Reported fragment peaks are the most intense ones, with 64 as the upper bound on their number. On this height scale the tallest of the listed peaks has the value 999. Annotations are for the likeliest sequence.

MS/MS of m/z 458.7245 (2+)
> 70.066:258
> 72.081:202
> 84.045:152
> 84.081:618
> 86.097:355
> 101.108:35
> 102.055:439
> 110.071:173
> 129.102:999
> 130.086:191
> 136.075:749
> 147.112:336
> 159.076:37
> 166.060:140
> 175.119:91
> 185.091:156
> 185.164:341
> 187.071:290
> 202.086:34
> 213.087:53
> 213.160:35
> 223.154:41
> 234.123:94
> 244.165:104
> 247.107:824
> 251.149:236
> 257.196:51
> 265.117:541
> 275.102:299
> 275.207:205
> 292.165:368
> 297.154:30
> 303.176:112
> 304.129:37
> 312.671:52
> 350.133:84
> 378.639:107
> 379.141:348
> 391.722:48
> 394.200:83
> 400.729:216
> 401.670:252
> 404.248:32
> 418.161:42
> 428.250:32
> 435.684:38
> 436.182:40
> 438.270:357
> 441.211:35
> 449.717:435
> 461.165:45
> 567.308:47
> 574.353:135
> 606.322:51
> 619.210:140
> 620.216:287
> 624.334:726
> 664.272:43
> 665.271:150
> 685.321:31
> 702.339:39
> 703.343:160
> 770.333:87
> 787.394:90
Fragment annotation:
- imm E-H2O, 84.045
- imm K-NH3, 84.081
- imm K, 101.108
- a1, 102.055
- y1-H2O, 129.102
- y1-NH3, 130.086
- imm Y, 136.075
- y1, 147.112
- y2-H2O, 257.196
- a2, 265.117
- b2-H2O, 275.102
- y2, 275.207
- y5 2+, 312.671
- b3, 350.133
- y6 2+, 394.200
- y3, 438.270
- precursor-H2O 2+, 449.717
- b4-H2O, 461.165
- y4, 567.308
- y5-H2O, 606.322
- y5, 624.334
- b6, 770.333
- y6, 787.394
Proposed peptide: EYGEYKK
Probability: 99%
Molecular formula: C42H61N9O14
Calculated monoisotopic mass: 915.4338 Da
Precursor error: +0.7 ppm
Share of listed intensity explained: 52%
Bonds covered: 6 of 6
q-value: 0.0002
Precursor neutral mass: 915.434 Da

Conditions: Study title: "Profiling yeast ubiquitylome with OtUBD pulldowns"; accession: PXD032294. Sample from Saccharomyces cerevisiae. The study tests an affinity resin built from a high-affinity ubiquitin-binding domain (OtUBD) for enriching ubiquitylated proteins from budding yeast lysates. One experiment compares OtUBD resin with a control resin under native and denaturing lysis. A second compares OtUBD-enriched ubiquitylomes of wild-type yeast with E3 ligase deletion strains (bre1Δ, pib1Δ) by label-free quantitation. The sample: material: whole cell lysate, affinity pulldown eluate; medium: YPD; time: mid-exponential phase. The digesting enzyme was trypsin. Data were collected on Q Exactive.